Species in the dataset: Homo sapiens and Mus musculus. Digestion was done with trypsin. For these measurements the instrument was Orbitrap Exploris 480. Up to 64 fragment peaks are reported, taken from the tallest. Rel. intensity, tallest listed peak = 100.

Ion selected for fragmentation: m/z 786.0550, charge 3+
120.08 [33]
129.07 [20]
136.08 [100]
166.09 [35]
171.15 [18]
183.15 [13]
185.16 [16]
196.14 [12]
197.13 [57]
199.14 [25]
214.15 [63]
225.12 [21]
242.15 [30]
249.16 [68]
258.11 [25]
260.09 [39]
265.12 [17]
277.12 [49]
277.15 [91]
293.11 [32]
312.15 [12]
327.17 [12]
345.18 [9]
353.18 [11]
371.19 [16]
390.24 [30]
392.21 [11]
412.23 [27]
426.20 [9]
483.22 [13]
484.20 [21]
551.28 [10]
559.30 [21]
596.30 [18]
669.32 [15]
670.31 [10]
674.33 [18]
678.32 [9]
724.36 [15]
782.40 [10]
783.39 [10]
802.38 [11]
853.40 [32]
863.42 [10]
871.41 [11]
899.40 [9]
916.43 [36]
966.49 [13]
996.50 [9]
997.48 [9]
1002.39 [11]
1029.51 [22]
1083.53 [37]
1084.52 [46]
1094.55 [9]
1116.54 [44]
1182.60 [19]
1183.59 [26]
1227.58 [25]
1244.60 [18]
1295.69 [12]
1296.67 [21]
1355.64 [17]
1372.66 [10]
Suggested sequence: QLSDGIQELQQSLNQDFHQK
ID confidence: very strong, 99%
Alternatives: -
Calculated monoisotopic mass: 2355.1455 Da
Error: -1.0 ppm
Share of listed intensity explained: 42%
Bond coverage: 11 of 19
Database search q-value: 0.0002
Source protein: Kinetochore protein Nuf2 (NUF2, Q9BZD4)
Location: 182-201
Taxon: Homo sapiens
Residues the ladder does not order: Q1-L2, S3-E8, H18-K20
Matched peaks:
412.23 y3
559.30 y4
674.33 y5
802.38 y6
916.43 y7
1029.51 y8
1116.54 y9
1244.60 y10
1372.66 y11
242.15 b2
871.41 b8
899.40 y7-NH3
1227.58 y10-NH3
1355.64 y11-NH3
678.32 y11-NH3²⁺
863.42 y14-NH3²⁺
225.12 b2-NH3
312.15 b3-NH3
426.20 b4-H2O
483.22 b5-H2O
484.20 b5-NH3
596.30 b6-H2O
724.36 b7-H2O
853.40 b8-H2O
966.49 b9-H2O
1094.55 b10-H2O
214.15 a2
260.09 int(SDG)
353.18 int(IQE-H2O)
371.19 int(IQE)
120.08 Imm-F